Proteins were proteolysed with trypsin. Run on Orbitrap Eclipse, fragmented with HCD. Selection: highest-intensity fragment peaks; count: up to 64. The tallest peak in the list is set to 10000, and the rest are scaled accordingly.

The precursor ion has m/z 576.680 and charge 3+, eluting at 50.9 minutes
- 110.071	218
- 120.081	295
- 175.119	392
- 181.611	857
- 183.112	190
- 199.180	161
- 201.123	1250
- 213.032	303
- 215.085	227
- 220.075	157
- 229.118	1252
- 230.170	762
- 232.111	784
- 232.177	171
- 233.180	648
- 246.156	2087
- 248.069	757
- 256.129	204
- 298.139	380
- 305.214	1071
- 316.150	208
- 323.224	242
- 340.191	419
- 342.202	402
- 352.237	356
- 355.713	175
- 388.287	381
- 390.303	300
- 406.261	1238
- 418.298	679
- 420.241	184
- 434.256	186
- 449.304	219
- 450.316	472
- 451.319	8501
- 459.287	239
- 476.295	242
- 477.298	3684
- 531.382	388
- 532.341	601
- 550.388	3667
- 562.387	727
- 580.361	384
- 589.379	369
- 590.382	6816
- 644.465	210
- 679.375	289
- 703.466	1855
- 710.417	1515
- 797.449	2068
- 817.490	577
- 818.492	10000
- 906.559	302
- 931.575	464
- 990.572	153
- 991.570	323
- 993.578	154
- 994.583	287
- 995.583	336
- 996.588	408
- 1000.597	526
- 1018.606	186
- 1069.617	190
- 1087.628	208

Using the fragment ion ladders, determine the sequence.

The precursor ion (m/z 576.680, charge 3+) has a neutral mass of 1727.018 Da.

We read the y series from the C-terminus, starting from water plus a proton (19.018):
y1 451.319: +432.301 = K(+304.21)
y2 550.388: +99.069 = V
y3 710.417: +160.029 = C(+57.02)
y4 797.449: +87.032 = S
How far from the last y ion to MH+? 930.58 = residues not identified by this step

Reading from the N-terminal end, the b series starts at a proton (1.007):
b1 406.261: +405.254 = T with the terminal +304.21
b2 477.298: +71.037 = A
b3 590.382: +113.084 = L/I
b4 703.466: +113.084 = L/I
b5 818.492: +115.026 = D
b6 931.575: +113.083 = L/I
b7 1018.606: +87.031 = S
From the end of the b ladder to the whole peptide (MH+, less water): 691.41 = residues not identified by this step

Record: peptide (tmtpro)-TALLDISC(cam)VK(tmtpro), matched; mass 1727.015 Da, calculated. The steps do not tell L from I, so the letters chosen there are not shown by the ladders.

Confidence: secure, 99%
Peaks accounted for: y1 = 451.319 | y2 = 550.388 | y3 = 710.417 | y3++ = 355.713 | y4 = 797.449 | b1 = 406.261 | b2 = 477.298 | b3 = 590.382 | b4 = 703.466 | b5 = 818.492 | b6 = 931.575 | b7 = 1018.606 | b2-H2O = 459.287 | b7-H2O = 1000.597 | a2 = 449.304 | a3 = 562.387 | int IS-H2O = 183.112 | int IS = 201.123 | int SC(cam)-CO = 220.075 | int LD = 229.118 | int SC(cam) = 248.069 | int DIS-H2O = 298.139 | int DIS = 316.150 | int LLD = 342.202 | cleaved tag = 305.214